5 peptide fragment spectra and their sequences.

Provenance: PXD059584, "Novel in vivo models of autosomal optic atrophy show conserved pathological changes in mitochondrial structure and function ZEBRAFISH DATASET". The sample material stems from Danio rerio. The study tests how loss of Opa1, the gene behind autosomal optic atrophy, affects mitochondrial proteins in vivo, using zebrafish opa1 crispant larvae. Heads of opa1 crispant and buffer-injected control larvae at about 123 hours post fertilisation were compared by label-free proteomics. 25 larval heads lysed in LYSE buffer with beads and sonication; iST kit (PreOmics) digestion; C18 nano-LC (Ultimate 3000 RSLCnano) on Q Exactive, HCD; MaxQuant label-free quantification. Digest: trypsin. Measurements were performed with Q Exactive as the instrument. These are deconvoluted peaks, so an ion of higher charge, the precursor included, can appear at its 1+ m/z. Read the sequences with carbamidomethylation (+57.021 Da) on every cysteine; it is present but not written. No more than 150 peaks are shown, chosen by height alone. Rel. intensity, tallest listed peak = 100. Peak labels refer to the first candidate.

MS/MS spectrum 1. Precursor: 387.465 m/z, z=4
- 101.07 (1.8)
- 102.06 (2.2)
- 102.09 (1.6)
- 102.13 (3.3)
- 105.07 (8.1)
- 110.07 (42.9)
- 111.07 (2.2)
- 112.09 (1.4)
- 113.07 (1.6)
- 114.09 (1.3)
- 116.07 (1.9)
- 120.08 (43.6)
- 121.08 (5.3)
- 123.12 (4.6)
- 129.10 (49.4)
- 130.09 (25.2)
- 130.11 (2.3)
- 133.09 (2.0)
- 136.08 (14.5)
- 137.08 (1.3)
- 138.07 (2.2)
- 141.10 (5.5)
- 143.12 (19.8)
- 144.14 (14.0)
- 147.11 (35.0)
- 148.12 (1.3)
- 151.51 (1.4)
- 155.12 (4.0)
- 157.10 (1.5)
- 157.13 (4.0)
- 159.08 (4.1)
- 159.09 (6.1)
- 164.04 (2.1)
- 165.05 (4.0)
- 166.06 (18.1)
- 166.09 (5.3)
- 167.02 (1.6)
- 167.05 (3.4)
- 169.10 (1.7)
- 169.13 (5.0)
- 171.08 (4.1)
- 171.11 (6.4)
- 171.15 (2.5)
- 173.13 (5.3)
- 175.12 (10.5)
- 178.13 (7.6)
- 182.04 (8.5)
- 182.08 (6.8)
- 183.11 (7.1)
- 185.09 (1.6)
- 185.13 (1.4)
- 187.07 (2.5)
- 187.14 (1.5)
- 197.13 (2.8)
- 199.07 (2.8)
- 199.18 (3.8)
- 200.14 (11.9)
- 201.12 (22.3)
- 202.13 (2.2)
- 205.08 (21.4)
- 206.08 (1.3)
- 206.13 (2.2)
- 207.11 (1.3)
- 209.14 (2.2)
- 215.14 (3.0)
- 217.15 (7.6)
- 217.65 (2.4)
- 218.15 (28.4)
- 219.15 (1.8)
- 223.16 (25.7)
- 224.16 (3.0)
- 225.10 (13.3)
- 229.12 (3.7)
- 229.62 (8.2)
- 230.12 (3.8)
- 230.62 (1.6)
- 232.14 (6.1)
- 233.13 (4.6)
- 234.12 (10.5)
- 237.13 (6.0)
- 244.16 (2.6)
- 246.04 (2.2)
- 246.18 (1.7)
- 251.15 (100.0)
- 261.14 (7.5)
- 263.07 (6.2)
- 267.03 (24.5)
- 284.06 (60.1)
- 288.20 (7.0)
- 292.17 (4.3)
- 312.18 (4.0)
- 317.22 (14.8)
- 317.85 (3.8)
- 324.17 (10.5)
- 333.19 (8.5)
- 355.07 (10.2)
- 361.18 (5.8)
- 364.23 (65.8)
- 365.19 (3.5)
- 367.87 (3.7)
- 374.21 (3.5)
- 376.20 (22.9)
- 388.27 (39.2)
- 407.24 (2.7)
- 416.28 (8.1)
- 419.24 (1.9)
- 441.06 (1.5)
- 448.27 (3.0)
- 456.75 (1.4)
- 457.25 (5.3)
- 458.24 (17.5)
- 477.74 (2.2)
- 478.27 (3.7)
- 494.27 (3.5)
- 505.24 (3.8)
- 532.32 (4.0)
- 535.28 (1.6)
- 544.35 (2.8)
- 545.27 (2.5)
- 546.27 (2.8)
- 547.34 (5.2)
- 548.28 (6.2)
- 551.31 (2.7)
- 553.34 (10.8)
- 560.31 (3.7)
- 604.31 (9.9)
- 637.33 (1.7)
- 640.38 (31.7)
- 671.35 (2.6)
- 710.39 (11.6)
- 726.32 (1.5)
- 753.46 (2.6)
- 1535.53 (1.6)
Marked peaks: [(147.11, "y1 +K"), (218.15, "y2 +A"), (317.22, "y3 +V"), (416.28, "y4 +V"), (553.34, "y5 +H"), (640.38, "y6 +S"), (753.46, "y7 +I"), (251.15, "b2 +LH"), (364.23, "b3 +I"), (532.32, "b5 +PA"), (129.10, "y1-H2O"), (130.09, "y1-NH3"), (200.14, "y2-H2O"), (201.12, "y2-NH3"), (223.16, "a2"), (324.17, "SHV internal"), (407.24, "HVVA internal"), (419.24, "HIPA internal"), (110.07, "immonium H"), (111.07, "immonium H isotope"), (130.11, "y1-H2O isotope"), (148.12, "y1 isotope"), (202.13, "y2-NH3 isotope"), (219.15, "y2 isotope"), (224.16, "a2 isotope")]
Match: LHIPADM[Oxidation]ISHVVAK
P(correct): 0.99
Other possibilities: none in contention
Molecular formula: C69H115N19O19S
Order taken from the database: L1-H2, P4-A5, D6-M7

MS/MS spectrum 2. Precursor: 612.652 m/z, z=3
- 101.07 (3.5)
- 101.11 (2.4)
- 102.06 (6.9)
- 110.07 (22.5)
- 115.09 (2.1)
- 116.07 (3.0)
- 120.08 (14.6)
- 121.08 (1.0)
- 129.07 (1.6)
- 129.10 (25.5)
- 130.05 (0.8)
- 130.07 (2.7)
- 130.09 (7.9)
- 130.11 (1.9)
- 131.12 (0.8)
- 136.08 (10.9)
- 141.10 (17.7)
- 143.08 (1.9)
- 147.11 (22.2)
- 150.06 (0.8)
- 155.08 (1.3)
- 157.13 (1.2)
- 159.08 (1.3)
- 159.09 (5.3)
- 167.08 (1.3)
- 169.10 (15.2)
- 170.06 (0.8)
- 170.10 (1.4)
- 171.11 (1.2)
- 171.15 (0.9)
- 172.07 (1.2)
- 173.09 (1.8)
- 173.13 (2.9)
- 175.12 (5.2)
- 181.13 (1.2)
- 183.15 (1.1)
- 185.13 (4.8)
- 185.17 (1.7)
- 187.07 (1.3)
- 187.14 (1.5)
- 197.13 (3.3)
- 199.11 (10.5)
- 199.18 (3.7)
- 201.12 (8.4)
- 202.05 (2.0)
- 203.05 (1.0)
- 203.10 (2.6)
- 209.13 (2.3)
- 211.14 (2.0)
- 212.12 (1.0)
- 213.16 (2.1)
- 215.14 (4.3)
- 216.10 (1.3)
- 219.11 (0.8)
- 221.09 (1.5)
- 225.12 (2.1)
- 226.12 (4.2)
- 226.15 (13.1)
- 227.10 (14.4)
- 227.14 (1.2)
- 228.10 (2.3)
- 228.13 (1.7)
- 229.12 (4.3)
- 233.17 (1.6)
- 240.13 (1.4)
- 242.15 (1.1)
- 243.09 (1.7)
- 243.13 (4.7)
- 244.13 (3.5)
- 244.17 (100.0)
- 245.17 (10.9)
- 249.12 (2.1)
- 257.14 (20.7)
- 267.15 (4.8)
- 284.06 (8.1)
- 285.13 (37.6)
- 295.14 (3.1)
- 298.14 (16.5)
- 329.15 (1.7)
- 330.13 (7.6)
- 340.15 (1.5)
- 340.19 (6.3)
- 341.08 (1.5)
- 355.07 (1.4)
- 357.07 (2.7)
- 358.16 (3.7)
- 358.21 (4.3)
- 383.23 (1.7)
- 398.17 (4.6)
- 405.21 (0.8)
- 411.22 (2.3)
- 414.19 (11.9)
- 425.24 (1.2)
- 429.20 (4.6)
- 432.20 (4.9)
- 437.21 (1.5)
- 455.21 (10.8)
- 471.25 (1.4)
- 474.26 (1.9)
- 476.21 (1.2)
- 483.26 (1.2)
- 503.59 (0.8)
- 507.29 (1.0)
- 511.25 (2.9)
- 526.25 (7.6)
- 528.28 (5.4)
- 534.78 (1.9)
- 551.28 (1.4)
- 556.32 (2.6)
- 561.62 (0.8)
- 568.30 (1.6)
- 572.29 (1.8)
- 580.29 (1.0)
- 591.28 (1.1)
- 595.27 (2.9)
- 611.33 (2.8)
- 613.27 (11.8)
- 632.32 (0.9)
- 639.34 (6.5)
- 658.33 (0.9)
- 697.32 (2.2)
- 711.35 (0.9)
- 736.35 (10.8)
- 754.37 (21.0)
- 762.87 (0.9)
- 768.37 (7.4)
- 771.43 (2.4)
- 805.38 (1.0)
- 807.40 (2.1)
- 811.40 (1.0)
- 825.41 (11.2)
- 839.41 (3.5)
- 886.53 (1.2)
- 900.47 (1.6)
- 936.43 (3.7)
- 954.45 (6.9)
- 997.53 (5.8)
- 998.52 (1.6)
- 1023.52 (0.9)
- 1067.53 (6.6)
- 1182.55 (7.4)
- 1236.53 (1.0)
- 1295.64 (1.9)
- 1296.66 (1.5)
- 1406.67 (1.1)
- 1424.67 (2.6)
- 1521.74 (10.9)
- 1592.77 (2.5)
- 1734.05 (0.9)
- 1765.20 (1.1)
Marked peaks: [(147.11, "y1 +K"), (244.17, "y2 +P"), (771.43, "y7"), (900.47, "y8 +E"), (997.53, "y9 +P"), (534.78, "y10++ +A"), (169.10, "b2 +AP"), (298.14, "b3 +E"), (411.22, "b4 +L"), (526.25, "b5 +D"), (639.34, "b6 +I"), (768.37, "b7 +E"), (839.41, "b8 +A"), (1592.77, "b15"), (129.10, "y1-H2O"), (130.09, "y1-NH3"), (226.15, "y2-H2O"), (227.14, "y2-NH3"), (825.41, "y15-H2O++"), (141.10, "a2"), (383.23, "a4"), (340.15, "ELD-H2O internal"), (340.19, "PEL internal"), (358.16, "ELD internal"), (398.17, "PEGN internal"), (429.20, "DIEA internal"), (455.21, "PELD internal"), (471.25, "ELDI internal"), (511.25, "PEGNI internal"), (568.30, "PELDI internal"), (101.11, "immonium K"), (102.06, "immonium E"), (170.10, "b2 isotope"), (245.17, "y2 isotope")]
Match: APELDIEAPEGNIKDPK
P(correct): 0.99
Other possibilities: none in contention
Molecular formula: C80H130N20O29
Order taken from the database: A1-P2, G11-D15

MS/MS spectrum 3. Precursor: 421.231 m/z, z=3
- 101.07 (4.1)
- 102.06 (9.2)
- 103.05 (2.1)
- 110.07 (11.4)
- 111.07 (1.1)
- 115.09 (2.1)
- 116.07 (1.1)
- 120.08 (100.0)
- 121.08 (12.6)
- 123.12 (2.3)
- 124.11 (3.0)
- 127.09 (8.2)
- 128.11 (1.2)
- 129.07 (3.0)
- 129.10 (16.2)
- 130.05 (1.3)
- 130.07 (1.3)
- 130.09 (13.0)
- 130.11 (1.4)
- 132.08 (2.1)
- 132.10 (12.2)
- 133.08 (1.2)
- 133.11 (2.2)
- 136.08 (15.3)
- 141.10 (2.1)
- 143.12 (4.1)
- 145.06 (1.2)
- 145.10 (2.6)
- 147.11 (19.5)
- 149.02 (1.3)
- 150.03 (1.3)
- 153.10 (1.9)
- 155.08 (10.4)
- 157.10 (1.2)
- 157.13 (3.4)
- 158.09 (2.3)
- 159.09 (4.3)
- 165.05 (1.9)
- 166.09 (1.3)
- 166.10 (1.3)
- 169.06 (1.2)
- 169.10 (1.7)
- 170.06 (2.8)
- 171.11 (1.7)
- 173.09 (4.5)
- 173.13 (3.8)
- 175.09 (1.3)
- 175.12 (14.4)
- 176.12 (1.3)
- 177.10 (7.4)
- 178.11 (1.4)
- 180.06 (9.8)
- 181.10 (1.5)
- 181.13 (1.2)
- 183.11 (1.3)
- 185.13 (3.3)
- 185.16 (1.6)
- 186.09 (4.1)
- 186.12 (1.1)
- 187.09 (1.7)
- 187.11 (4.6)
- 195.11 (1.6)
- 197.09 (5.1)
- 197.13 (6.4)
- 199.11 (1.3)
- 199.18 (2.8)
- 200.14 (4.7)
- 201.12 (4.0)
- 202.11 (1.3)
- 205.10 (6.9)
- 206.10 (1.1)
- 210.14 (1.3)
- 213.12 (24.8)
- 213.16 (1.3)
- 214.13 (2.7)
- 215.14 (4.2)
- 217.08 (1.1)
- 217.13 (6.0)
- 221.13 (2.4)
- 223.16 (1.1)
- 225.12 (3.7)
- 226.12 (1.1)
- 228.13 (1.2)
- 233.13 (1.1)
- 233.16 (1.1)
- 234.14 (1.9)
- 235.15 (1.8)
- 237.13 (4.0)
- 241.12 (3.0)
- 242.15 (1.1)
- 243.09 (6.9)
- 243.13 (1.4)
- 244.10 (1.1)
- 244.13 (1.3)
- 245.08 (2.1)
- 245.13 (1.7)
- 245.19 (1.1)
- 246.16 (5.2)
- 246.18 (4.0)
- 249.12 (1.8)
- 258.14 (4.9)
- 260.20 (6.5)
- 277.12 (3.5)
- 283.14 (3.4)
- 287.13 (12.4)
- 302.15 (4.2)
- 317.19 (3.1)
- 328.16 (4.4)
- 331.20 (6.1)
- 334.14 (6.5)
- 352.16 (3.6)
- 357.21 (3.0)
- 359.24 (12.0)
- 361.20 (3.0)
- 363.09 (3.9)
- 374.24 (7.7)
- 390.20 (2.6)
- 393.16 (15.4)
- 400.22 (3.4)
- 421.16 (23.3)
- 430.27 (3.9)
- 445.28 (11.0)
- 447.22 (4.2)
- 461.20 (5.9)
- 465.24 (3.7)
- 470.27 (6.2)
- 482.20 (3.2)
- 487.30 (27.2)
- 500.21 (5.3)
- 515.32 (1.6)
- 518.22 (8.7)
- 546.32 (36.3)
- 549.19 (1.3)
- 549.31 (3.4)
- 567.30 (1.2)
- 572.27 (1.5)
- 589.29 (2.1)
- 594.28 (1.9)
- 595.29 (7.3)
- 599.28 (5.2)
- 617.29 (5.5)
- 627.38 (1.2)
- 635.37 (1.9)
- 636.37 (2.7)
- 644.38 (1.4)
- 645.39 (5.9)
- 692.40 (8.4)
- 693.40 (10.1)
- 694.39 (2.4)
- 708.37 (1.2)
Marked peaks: [(147.11, "y1 +K"), (260.20, "y2 +L"), (374.24, "y3 +N"), (445.28, "y4 +A"), (546.32, "y5 +T"), (645.39, "y6 +V"), (155.08, "b2 +GP"), (302.15, "b3 +F"), (518.22, "b5 +TD"), (617.29, "b6 +V"), (129.10, "y1-H2O"), (130.09, "y1-NH3"), (357.21, "y3-NH3"), (627.38, "y6-H2O"), (500.21, "b5-H2O"), (599.28, "b6-H2O"), (127.09, "a2"), (287.13, "TAN internal"), (400.22, "TANL internal"), (461.20, "PFTD internal"), (120.08, "immonium F"), (121.08, "immonium F isotope")]
Match: GPFTDVVTANLK
P(correct): 0.99
Other possibilities: none in contention
Molecular formula: C57H92N14O18
Order taken from the database: G1-P2, T4-D5

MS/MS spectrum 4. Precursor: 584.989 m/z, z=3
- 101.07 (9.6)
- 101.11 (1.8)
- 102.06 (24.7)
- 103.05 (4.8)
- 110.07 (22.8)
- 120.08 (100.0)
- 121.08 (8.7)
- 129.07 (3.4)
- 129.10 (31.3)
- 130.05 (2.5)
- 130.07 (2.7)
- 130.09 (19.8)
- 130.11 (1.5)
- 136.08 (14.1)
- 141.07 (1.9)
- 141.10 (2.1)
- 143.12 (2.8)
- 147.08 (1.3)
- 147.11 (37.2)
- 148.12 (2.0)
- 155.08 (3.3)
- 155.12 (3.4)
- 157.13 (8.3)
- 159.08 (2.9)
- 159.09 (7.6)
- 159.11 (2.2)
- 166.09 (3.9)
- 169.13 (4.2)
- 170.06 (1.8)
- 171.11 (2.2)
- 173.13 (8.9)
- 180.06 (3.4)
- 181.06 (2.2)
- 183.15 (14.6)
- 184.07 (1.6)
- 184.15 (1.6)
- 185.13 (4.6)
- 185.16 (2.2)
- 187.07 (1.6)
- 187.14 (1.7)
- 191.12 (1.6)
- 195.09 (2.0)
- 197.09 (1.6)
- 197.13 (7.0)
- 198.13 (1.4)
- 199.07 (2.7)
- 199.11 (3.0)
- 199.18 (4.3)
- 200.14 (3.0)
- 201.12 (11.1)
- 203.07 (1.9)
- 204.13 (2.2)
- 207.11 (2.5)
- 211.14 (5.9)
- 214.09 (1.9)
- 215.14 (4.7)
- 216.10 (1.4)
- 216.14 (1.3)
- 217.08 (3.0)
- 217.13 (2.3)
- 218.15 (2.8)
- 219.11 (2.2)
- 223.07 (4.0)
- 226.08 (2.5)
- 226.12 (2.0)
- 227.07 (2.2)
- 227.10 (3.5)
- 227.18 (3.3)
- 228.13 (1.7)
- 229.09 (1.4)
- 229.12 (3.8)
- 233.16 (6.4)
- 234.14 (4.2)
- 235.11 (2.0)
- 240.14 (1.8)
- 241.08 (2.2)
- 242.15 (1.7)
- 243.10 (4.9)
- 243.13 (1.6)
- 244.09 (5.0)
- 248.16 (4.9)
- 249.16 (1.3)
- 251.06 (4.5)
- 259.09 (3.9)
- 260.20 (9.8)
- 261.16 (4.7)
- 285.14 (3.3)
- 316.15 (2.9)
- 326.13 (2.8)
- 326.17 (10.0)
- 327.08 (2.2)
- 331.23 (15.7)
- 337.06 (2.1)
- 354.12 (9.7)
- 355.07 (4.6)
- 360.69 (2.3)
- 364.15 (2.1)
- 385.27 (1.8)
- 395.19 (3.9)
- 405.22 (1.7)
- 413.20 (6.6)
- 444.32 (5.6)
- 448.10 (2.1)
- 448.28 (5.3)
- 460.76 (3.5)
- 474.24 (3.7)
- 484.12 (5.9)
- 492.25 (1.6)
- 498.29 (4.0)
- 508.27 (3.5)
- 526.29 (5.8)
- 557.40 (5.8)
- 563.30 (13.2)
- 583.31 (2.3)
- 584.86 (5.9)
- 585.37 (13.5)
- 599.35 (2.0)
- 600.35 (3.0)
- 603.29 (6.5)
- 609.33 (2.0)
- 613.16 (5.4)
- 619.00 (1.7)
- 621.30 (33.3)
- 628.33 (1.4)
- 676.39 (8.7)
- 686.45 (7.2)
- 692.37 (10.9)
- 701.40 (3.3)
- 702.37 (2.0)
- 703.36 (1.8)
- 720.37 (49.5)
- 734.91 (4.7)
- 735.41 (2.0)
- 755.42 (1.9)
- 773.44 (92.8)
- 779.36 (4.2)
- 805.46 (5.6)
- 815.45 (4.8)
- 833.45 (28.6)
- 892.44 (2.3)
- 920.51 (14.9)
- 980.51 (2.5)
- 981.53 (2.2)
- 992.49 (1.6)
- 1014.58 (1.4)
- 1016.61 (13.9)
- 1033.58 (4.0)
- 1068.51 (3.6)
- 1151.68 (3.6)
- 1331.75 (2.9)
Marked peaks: [(147.11, "y1 +K"), (248.16, "y2 +T"), (448.28, "y4 +SL"), (563.30, "y5 +D"), (676.39, "y6 +I"), (773.44, "y7 +P"), (920.51, "y8 +F"), (460.76, "y8++"), (1033.58, "y9 +L"), (195.09, "b2 +HG"), (405.22, "b4 +PL"), (621.30, "b6 +SE"), (720.37, "b7 +V"), (360.69, "b7++"), (833.45, "b8 +L"), (129.10, "y1-H2O"), (130.09, "y1-NH3"), (755.42, "y7-H2O"), (474.24, "b5-H2O"), (603.29, "b6-H2O"), (692.37, "a7"), (155.08, "GP internal"), (173.13, "LS-CO internal"), (183.15, "PL-CO internal"), (187.14, "LT-CO internal"), (197.13, "LT-H2O internal"), (199.07, "SE-H2O internal"), (201.12, "LS internal"), (203.07, "DS internal"), (211.14, "PL internal"), (215.14, "LT internal"), (217.08, "SE internal"), (229.12, "EV internal"), (233.16, "LF-CO internal"), (261.16, "LF internal"), (316.15, "SEV internal"), (326.17, "PID internal"), (413.20, "PIDS internal"), (526.29, "PLSEV internal"), (101.11, "immonium K"), (102.06, "immonium E"), (110.07, "immonium H"), (120.08, "immonium F"), (121.08, "immonium F isotope"), (148.12, "y1 isotope"), (184.15, "PL-CO internal isotope"), (198.13, "LT-H2O internal isotope")]
Match: HGPLSEVLFPIDSLTK
P(correct): 0.99
Other possibilities: none in contention
Molecular formula: C81H129N19O24
Order taken from the database: H1-G2, P3-L4, S5-E6, S13-L14

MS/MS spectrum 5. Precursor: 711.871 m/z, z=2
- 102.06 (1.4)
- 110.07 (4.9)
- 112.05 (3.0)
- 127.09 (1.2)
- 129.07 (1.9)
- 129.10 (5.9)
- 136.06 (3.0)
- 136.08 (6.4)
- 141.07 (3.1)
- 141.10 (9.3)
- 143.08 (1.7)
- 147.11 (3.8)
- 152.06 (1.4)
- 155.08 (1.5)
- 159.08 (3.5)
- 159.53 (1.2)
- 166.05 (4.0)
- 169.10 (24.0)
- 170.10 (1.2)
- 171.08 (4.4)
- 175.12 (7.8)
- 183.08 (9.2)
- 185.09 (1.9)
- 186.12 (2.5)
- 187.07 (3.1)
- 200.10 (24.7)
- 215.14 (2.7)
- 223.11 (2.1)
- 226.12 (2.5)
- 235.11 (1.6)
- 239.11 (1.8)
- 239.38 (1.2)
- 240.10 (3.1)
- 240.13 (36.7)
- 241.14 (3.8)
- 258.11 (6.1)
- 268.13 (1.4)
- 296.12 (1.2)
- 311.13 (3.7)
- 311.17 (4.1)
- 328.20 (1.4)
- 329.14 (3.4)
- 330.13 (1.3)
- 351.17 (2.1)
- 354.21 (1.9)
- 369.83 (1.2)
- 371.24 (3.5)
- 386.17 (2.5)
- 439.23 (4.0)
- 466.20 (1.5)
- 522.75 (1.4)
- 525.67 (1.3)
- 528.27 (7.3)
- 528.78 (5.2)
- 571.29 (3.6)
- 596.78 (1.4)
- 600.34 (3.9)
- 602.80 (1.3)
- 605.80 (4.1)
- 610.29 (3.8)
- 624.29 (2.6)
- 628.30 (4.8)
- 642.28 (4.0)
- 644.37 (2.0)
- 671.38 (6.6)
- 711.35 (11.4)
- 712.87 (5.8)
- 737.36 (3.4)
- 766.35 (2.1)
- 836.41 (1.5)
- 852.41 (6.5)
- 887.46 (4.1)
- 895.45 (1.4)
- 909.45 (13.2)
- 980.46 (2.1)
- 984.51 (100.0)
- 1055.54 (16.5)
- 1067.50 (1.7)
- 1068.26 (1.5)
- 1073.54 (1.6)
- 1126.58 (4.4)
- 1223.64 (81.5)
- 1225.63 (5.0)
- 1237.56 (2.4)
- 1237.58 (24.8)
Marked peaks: [(175.12, "y1 +R"), (371.24, "y3 +PV"), (600.34, "y6 +ASA"), (671.38, "y7 +A"), (887.46, "y9 +SE"), (984.51, "y10 +P"), (1055.54, "y11 +A"), (528.27, "y11++"), (1126.58, "y12 +A"), (1223.64, "y13 +P"), (200.10, "b2 +AQ"), (439.23, "b5 +PAA"), (354.21, "y3-NH3"), (183.08, "b2-NH3"), (351.17, "b4-NH3"), (141.07, "AS-H2O internal"), (141.10, "PA-CO internal"), (143.08, "AA internal"), (159.08, "AS internal"), (169.10, "PA internal"), (185.09, "PS internal"), (226.12, "QP internal"), (240.13, "PAA internal"), (102.06, "immonium E"), (170.10, "PA internal isotope"), (241.14, "PAA internal isotope")]
Match: AQPAAPSEAASAPVR
P(correct): 0.99
Other possibilities: none in contention
Molecular formula: C60H99N19O21
Order taken from the database: A1-Q2, S7-E8, A10-A12, P13-V14